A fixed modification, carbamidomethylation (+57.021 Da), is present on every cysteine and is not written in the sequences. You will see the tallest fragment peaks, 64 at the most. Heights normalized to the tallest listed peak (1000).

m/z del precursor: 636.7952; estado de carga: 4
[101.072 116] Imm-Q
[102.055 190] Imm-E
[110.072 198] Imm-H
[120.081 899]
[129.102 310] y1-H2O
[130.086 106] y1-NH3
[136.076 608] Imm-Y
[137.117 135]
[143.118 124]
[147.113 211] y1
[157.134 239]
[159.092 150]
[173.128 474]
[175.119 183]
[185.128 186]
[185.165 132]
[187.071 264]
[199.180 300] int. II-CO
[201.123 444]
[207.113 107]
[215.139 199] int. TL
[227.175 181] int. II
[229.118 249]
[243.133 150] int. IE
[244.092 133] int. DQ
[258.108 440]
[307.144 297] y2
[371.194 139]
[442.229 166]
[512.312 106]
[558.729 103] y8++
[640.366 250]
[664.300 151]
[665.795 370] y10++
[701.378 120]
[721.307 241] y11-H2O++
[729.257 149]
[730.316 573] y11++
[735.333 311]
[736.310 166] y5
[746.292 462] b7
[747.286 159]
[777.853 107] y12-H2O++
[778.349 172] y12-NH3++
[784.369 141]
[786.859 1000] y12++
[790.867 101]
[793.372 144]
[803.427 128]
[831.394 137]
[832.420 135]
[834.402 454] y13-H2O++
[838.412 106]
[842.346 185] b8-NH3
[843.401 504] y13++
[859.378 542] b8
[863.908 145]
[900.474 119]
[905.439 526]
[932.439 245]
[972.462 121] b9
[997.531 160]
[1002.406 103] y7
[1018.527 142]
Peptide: VDQSSDNIIIETLNHEHYECK (99%)
Mods: only the fixed ones | Chemical formula: C107H166N30O40S | Precursor error: -3.2 ppm | Intensity explained: 51% | Source protein: Amine oxidase [flavin-containing] A (MAOA, P21397) | Position in protein: 247-267 | Order not shown by the fragments: V1-N7, T12-L13, H15-E16, H17-E19

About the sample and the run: Sample source (organism): Homo sapiens. The sample: material: prostate tissue, FFPE radical prostatectomy; extract: whole cell protein extract, FASP digest; method: super-SILAC spike-in, SAX fractionation, Q Exactive. Peptide fragmentation: HCD.